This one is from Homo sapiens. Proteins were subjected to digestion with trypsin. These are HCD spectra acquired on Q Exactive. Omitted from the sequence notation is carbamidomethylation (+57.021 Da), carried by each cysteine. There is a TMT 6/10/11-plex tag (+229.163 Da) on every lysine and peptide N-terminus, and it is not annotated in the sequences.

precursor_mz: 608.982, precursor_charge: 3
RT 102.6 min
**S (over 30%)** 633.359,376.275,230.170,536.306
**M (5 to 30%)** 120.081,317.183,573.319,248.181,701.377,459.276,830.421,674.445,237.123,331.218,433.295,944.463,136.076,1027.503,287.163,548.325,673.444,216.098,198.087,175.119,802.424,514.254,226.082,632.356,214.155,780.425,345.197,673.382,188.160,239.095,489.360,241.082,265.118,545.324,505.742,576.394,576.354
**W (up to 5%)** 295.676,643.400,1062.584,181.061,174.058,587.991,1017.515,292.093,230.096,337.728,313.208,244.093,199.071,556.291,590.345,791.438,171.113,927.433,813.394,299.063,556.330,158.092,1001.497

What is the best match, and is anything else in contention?
TQNQENTFPCK [0.99]

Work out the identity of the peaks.
633.359 y3
376.275 y1
230.170 whole tag
536.306 y2
120.081 immonium F
317.183 y3 2+
573.319 b3
701.377 b4
459.276 b2
830.421 b5
331.218 b1
944.463 b6
1027.503 b7-H2O
216.098 int. NT
198.087 int. NT-H2O
802.424 a5
226.082 int. EN-H2O
780.425 y4
673.382 a4
545.324 a3
244.093 int. EN
556.291 b3-NH3
927.433 b6-NH3
813.394 b5-NH3

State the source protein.
Mitotic deacetylase-associated SANT domain protein (MIDEAS, Q6PJG2), residues 1031 to 1041.